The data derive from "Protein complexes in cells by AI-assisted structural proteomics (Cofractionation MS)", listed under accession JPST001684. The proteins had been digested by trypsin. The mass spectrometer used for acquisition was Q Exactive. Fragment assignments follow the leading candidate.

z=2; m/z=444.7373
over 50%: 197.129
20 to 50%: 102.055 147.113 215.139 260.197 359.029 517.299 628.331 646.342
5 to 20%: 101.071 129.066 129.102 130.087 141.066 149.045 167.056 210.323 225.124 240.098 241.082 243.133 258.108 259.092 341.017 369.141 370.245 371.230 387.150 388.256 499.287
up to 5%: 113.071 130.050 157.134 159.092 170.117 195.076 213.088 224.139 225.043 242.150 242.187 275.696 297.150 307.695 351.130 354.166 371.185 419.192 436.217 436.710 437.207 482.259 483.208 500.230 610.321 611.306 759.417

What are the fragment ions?
101.071 immonium Q; 102.055 a1; 129.102 y1-H2O; 130.087 y1-NH3; 147.113 y1; 215.139 a2; 225.124 b2-H2O; 240.098 internal EQ-H2O; 241.082 internal EE-H2O; 242.150 internal QL; 242.187 y2-H2O; 243.133 b2; 258.108 internal EQ; 259.092 internal EE; 260.197 y2; 354.166 b3-H2O; 369.141 internal EEQ-H2O; 370.245 y3-H2O; 371.230 y3-NH3; 387.150 internal EEQ; 388.256 y3; 483.208 b4-H2O; 499.287 y4-H2O; 517.299 y4; 628.331 y5-H2O; 646.342 y5

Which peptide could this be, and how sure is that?
ELEEQLK
ID confidence: firm, 99%
Alternatives: none found

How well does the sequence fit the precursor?
m/z calculated: 444.7373. Resulting error: 0.0 ppm.

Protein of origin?
UvrABC system protein B (uvrB, P37954), residues 266 to 272.

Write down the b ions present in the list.
b2.

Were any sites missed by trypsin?
No.